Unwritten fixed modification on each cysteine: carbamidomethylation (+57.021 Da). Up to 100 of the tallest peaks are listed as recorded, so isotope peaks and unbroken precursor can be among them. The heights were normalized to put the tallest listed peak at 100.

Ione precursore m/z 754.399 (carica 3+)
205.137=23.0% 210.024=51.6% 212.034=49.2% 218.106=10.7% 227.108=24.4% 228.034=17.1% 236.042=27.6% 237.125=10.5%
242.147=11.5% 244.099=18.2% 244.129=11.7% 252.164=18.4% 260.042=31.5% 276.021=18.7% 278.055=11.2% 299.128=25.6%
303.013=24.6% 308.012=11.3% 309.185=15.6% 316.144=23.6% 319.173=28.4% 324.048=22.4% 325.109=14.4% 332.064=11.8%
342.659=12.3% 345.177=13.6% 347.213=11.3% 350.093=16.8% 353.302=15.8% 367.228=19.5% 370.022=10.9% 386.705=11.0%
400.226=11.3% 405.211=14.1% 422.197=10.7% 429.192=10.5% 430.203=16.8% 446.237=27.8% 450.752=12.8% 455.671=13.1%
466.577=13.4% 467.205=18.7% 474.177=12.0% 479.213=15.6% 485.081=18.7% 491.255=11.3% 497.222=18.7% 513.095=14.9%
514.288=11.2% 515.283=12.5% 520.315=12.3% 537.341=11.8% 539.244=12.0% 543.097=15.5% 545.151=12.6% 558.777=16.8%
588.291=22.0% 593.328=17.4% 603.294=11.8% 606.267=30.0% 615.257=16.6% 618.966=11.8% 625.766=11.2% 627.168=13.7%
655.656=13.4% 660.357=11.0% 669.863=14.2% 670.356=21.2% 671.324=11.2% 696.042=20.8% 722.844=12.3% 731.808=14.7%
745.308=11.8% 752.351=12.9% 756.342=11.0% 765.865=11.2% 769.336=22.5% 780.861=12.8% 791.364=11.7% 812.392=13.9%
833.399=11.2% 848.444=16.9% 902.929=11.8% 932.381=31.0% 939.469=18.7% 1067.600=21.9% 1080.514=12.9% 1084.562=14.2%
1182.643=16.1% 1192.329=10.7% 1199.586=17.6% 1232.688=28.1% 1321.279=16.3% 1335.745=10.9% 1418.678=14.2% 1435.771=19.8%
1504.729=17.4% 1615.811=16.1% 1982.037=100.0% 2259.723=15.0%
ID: LKQAEVGDILNMTDVTTLGSR 60%
Neutral mass: 2260.175 Da
Fragment matches: 1982.037 is b19-H2O+, 319.173 is y3+, 1067.600 is b10+, 848.444 is y8+, 1080.514 is y10+

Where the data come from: Biological source: Saccharomyces cerevisiae. Experimental condition: material: mitochondria. Digestion enzyme: trypsin. The experiment used impact II as its mass spectrometer. Charge deconvolution was applied to those fragments whose charge was readable.